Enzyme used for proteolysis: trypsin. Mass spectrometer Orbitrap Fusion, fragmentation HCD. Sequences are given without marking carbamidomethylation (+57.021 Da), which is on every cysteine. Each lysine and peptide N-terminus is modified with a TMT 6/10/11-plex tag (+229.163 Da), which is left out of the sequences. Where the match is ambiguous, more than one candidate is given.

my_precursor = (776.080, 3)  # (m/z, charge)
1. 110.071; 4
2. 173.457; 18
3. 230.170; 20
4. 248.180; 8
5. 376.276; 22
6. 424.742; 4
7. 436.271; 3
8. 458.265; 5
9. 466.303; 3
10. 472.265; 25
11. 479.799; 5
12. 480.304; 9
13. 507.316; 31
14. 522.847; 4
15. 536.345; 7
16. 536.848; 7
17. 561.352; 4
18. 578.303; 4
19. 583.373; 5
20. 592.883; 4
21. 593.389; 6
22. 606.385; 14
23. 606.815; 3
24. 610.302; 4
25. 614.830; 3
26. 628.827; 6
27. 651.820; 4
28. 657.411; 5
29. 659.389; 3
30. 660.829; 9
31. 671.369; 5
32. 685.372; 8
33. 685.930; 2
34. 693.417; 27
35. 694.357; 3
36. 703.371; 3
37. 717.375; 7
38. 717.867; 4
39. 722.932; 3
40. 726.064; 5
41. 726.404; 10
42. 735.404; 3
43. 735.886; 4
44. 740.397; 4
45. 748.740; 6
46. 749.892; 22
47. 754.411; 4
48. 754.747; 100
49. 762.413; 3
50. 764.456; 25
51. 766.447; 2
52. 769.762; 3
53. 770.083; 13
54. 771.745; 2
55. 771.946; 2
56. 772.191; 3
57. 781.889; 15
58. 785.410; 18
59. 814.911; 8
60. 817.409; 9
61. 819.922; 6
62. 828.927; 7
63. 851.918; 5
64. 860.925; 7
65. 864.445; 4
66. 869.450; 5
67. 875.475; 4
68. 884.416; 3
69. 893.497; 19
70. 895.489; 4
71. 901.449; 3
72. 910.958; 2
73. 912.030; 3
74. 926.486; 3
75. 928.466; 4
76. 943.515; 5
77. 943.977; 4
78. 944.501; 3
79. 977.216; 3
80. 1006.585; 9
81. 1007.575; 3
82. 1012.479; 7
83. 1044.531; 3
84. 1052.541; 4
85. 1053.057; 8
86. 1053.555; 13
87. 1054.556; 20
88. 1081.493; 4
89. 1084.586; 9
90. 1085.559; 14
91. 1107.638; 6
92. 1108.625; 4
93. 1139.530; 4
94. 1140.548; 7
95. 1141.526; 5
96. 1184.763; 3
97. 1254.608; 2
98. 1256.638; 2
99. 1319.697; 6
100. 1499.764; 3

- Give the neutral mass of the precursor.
  2325.218 Da, which is the difference m/z − 1.00728 multiplied by 3.

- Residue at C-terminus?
  Lysine [K].

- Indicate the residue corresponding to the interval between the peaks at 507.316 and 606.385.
  The two peaks differ by 99.069; this matches valine (V), residue mass 99.068.

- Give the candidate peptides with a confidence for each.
  - TIRPMDM[Oxidation]ETIEASVMK (almost certain)

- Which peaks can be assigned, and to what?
  230.170 is intact tag, 376.276 is y1, 472.265 is b6++, 507.316 is y2, 583.373 is b3-NH3, 606.385 is y3, 610.302 is b8++, 651.820 is b9-H2O++, 660.829 is b9++, 693.417 is y4, 717.375 is b10++, 754.747 is p-CH4SO+++, 764.456 is y5, 781.889 is b11++, 817.409 is b12++, 851.918 is b13-H2O++, 860.925 is b13++, 893.497 is y6, 901.449 is b14-H2O++, 943.515 is b6, 1006.585 is y7, 1107.638 is y8

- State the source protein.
  Pyruvate dehydrogenase E1 component subunit beta, mitochondrial (PDHB, P11177), residues 270 to 285.

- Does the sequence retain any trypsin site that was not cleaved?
  There are none.